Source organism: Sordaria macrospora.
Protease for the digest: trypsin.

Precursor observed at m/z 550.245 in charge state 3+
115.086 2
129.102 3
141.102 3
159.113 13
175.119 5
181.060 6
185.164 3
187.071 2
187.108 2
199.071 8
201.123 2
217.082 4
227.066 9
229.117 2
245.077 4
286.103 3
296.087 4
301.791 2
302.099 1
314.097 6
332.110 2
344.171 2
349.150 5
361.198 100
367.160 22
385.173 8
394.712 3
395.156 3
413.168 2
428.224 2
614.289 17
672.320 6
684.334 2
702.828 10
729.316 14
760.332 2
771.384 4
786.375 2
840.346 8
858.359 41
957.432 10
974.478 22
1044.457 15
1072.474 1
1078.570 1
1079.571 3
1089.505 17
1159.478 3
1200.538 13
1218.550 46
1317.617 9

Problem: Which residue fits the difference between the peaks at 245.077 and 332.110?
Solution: Measured gap 87.033 versus residue mass 87.032: a match to serine (S).

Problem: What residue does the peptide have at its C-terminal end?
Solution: The residue is arginine (R).

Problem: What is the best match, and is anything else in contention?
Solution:
1) EDSVEDGEVGRDWR	near certain

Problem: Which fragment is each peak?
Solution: {"y2+": 361.198, "y10+": 1218.550, "y8+": 974.478, "y9+": 1089.505, "internal SV-CO": 159.113, "y10-H2O+": 1200.538, "y12++": 702.828, "b2-H2O+": 227.066, "y11+": 1317.617, "b3-H2O+": 314.097, "y5-NH3+": 672.320, "y1+": 175.119, "a2+": 217.082, "y6-NH3+": 771.384, "b2+": 245.077, "y6++": 394.712, "internal SV": 187.108, "internal VE": 229.117, "internal VGRD": 428.224, "b3+": 332.110, "y2-NH3+": 344.171, "internal GE": 187.071, "b4-H2O+": 413.168, "internal VE-CO": 201.123, "y9-NH3+": 1072.474, "internal EDG": 302.099}

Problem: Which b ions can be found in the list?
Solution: b2 and b3.